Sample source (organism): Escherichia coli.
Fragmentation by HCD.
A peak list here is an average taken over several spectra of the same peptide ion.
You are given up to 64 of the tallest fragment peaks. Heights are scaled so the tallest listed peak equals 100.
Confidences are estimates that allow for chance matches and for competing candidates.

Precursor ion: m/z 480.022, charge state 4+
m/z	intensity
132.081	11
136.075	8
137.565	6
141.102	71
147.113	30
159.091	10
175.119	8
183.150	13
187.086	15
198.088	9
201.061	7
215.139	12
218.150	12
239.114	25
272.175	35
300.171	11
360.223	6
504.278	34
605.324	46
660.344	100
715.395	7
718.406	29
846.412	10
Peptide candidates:
1. KEVETKSAGGIVLTGSAAAK	0.90
Mods: none; Formula: C82H145N23O29; Calculated monoisotopic mass: 1916.0579 Da; Explained intensity: 32%; Backbone bonds with an ion: 7 of 19; Order not fixed by the main ion series: K1-K6, S7-V12, G15-S16
Fragment assignments: 147.113 -> y1, 218.150 -> y2, 360.223 -> y4, 504.278 -> y6, 605.324 -> y7, 715.395 -> b6, 718.406 -> y8